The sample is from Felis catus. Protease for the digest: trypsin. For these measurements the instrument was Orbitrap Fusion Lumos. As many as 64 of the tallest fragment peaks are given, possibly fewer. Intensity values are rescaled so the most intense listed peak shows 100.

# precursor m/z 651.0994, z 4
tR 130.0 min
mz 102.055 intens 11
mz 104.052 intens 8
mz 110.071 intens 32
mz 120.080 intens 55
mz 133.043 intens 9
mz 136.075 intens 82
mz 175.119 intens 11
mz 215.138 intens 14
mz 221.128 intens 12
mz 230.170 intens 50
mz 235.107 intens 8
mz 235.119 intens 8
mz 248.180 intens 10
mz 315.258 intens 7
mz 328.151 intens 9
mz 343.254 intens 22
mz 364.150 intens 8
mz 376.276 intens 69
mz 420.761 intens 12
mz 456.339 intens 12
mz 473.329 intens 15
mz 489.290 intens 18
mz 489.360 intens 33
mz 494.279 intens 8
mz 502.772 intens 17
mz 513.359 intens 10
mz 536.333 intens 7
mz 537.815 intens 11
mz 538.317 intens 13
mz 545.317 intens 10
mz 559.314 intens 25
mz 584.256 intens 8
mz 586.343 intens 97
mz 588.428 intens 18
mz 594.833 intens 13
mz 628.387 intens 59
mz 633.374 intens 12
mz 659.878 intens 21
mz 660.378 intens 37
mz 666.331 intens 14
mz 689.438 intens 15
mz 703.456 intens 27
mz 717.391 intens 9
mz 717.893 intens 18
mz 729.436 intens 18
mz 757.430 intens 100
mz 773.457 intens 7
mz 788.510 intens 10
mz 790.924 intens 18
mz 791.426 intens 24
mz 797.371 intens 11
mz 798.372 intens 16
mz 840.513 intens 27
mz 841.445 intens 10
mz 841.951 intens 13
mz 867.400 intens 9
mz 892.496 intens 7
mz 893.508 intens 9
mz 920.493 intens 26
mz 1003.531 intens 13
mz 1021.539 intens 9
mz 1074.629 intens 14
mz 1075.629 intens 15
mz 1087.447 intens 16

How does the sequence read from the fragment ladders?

Charge 4+ and m/z 651.0994 put the neutral mass of the precursor at 2600.368 Da.

y series, read from the C-terminus, starting from water plus a proton (19.018):
y1 376.276: +357.258 = K(+229.16)
y2 489.360: +113.084 = L/I
y3 588.428: +99.068 = V
y4 703.456: +115.028 = D
y5 840.513: +137.057 = H
y7 1074.629: +234.116 = perhaps A + Y, or F + S, or H + P (order unknown)
The last y ion falls 1526.75 short of MH+, which corresponds to an open gap

b series, read from the N-terminus, starting from a proton (1.007):
b1 343.254: +342.247 = L/I with the terminal +229.16
b2 456.339: +113.085 = L/I
b3 513.359: +57.020 = G
b4 628.387: +115.028 = D
b5 757.430: +129.043 = E
b6 920.493: +163.063 = Y
b7 1021.539: +101.046 = T

From b 1021.539, y 1074.629 and the neutral mass: 506.22 = an open gap

These steps get as far as [TMT6plex]-LLGDEYT{506.22}{234.116}HDVLK[TMT6plex], leaving the gaps open. Read L as L or I.

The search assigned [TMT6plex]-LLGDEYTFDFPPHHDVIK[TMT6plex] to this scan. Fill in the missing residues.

506.22: FDFP, 506.217 by calculation
234.116: PH, 234.112 by calculation
Peptide mass: 2600.368 Da (calculated).

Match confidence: 0.99
Peak assignments: 376.276 -> y1, 489.360 -> y2, 588.428 -> y3, 703.456 -> y4, 840.513 -> y5, 420.761 -> y5^2, 489.290 -> y6^2, 1074.629 -> y7, 537.815 -> y7^2, 586.343 -> y8^2, 659.878 -> y9^2, 717.391 -> y10^2, 790.924 -> y11^2, 841.445 -> y12^2, 343.254 -> b1, 456.339 -> b2, 513.359 -> b3, 628.387 -> b4, 757.430 -> b5, 920.493 -> b6, 1021.539 -> b7, 1003.531 -> b7-H2O, 315.258 -> a1, 729.436 -> a5, 892.496 -> a6, 235.119 -> int. PH, 364.150 -> int. TFD, 584.256 -> int. PPHHD, 102.055 -> Imm-E, 110.071 -> Imm-H, 120.080 -> Imm-F, 136.075 -> Imm-Y, 230.170 -> whole tag, 538.317 -> y7^2 isotope, 791.426 -> y11^2 isotope, 841.951 -> y12^2 isotope, 1075.629 -> y7 isotope